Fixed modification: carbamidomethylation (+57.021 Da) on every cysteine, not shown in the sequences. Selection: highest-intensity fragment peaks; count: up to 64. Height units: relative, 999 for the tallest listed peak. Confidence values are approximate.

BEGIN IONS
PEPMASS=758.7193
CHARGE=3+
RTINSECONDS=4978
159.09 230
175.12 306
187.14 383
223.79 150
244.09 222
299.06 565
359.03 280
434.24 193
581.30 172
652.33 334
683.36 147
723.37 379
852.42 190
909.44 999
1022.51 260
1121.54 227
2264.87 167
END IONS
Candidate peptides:
#1 TIGLDQYGYGALLGEAAFTSAR - probable
Chemical formula: C102H156N26O33
Precursor mass error: +1.4 ppm
Bonds covered: 7 of 21
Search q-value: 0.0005
Protein match: L-tyrosine decarboxylase C-terminal domain-containing protein (ASPBRDRAFT_71362, A0A1L9V2J7)
Protein positions: 491-512
Species: Aspergillus brasiliensis
Observed mass: 2273.136 Da
Order not shown by the fragments: T1-L13, T19-A21
Fragment annotation: y1 = 175.12, a2 = 187.14, int DQ = 244.09, y4 = 434.24, y5 = 581.30, y6 = 652.33, y7 = 723.37, y8 = 852.42, y9 = 909.44, b11-H2O = 1121.54

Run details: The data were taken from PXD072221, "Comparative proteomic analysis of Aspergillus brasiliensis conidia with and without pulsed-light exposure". Species of origin: Aspergillus brasiliensis CBS 101740. Sample conditions: strain: CBS 101740; material: conidia; treatment: untreated control; dose: 0 J/cm2. The proteins were cleaved with trypsin. Tandem mass spectra were obtained on Q Exactive HF.